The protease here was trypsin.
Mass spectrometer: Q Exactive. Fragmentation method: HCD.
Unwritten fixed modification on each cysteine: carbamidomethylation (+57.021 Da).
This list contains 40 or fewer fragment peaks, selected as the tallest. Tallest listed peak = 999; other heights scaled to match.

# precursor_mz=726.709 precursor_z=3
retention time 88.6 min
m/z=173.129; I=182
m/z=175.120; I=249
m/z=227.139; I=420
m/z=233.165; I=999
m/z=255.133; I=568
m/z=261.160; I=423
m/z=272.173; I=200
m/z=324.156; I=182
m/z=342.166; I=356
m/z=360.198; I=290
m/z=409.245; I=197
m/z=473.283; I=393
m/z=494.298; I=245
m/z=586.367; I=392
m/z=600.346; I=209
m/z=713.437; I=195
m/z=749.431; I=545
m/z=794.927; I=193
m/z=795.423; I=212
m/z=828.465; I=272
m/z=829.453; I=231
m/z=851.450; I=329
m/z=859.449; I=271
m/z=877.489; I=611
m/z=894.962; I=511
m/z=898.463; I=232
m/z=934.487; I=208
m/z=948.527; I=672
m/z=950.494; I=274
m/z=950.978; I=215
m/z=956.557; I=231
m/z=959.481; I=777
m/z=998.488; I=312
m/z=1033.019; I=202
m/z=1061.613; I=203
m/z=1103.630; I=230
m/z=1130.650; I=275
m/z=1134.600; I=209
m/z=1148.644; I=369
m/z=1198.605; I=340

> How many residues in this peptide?
Residues: 18.

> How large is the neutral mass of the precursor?
2177.105 Da = 3 × (m/z − 1.00728).

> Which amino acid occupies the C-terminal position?
R = arginine.

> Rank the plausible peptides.
1. LFEAEEQDLFKDIQSLPR	very strong, 99%

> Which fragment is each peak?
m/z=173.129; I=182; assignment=?
m/z=175.120; I=249; assignment=y1
m/z=227.139; I=420; assignment=?
m/z=233.165; I=999; assignment=a2
m/z=255.133; I=568; assignment=?
m/z=261.160; I=423; assignment=b2
m/z=272.173; I=200; assignment=y2
m/z=324.156; I=182; assignment=?
m/z=342.166; I=356; assignment=?
m/z=360.198; I=290; assignment=?
m/z=409.245; I=197; assignment=?
m/z=473.283; I=393; assignment=?
m/z=494.298; I=245; assignment=?
m/z=586.367; I=392; assignment=?
m/z=600.346; I=209; assignment=y5
m/z=713.437; I=195; assignment=y6
m/z=749.431; I=545; assignment=?
m/z=794.927; I=193; assignment=y13^2
m/z=795.423; I=212; assignment=y13^2 iso1
m/z=828.465; I=272; assignment=y7
m/z=829.453; I=231; assignment=?
m/z=851.450; I=329; assignment=?
m/z=859.449; I=271; assignment=y14^2
m/z=877.489; I=611; assignment=?
m/z=894.962; I=511; assignment=y15^2
m/z=898.463; I=232; assignment=?
m/z=934.487; I=208; assignment=?
m/z=948.527; I=672; assignment=?
m/z=950.494; I=274; assignment=y16-H2O^2
m/z=950.978; I=215; assignment=y16-NH3^2
m/z=956.557; I=231; assignment=y8
m/z=959.481; I=777; assignment=y16^2
m/z=998.488; I=312; assignment=?
m/z=1033.019; I=202; assignment=y17^2
m/z=1061.613; I=203; assignment=?
m/z=1103.630; I=230; assignment=y9
m/z=1130.650; I=275; assignment=?
m/z=1134.600; I=209; assignment=?
m/z=1148.644; I=369; assignment=?
m/z=1198.605; I=340; assignment=?
Another precursor seems to contribute: QVTITGSAASISLAQYLINAR [z=3] - 360.198 is y3; 473.283 is y4; 586.367 is y5; 749.431 is y6; 877.489 is y7; 948.527 is y8; 1061.613 is y9; 1148.644 is y10